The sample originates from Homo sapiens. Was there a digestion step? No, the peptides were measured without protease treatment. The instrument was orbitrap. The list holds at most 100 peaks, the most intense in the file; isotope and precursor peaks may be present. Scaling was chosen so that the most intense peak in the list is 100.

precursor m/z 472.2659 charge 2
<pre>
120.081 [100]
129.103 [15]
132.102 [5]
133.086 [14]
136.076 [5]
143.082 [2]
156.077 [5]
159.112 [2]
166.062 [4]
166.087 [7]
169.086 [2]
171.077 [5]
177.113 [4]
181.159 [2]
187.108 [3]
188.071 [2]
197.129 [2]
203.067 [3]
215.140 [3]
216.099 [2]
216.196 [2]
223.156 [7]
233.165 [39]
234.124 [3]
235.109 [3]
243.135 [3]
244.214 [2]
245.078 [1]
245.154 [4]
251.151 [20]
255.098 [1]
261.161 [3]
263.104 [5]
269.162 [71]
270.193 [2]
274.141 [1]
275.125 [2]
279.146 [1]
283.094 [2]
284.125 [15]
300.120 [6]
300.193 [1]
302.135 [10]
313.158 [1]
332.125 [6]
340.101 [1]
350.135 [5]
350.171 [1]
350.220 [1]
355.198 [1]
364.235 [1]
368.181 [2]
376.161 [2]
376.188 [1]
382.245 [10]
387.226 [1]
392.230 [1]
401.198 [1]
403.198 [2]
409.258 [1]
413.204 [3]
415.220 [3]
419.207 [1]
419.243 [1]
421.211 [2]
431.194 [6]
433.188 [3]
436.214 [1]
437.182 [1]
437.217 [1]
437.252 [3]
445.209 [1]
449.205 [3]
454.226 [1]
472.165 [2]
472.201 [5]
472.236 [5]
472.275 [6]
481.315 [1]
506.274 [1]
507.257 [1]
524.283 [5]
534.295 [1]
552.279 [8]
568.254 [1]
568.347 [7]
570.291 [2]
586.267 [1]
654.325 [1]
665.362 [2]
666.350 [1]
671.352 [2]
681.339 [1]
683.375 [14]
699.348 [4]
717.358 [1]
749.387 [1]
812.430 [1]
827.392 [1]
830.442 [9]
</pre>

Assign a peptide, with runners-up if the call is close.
{"LFDSVIHL": "firm"}

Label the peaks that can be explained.
132.10 (y1), 269.16 (y2), 382.25 (y3), 481.32 (y4), 568.35 (y5), 683.38 (y6), 830.44 (y7), 261.16 (b2), 376.19 (b3), 812.43 (b7), 251.15 (y2-H2O), 364.24 (y3-H2O), 665.36 (y6-H2O), 445.21 (b4-H2O), 233.17 (a2), 159.11 (int SV-CO), 187.11 (int SV), 203.07 (int DS), 235.11 (int FD-CO), 263.10 (int FD), 284.13 (int DSV-H2O), 300.19 (int SVI), 302.14 (int DSV), 332.13 (int FDS-H2O), 350.14 (int FDS), 350.22 (int VIH), 415.22 (int DSVI), 437.25 (int SVIH), 449.21 (int FDSV), 120.08 (Imm-F)

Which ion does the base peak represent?
Assignment for m/z 120.081: Imm-F, i.e. the immonium ion of phenylalanine.

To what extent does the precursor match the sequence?
We calculate m/z 472.2660, so the error is -0.2 ppm.

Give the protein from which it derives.
Group XIIA secretory phospholipase A2 (PLA2G12A, Q9BZM1), residues 159 to 166.

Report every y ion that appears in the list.
y1, y2, y3, y4, y5, y6 and y7.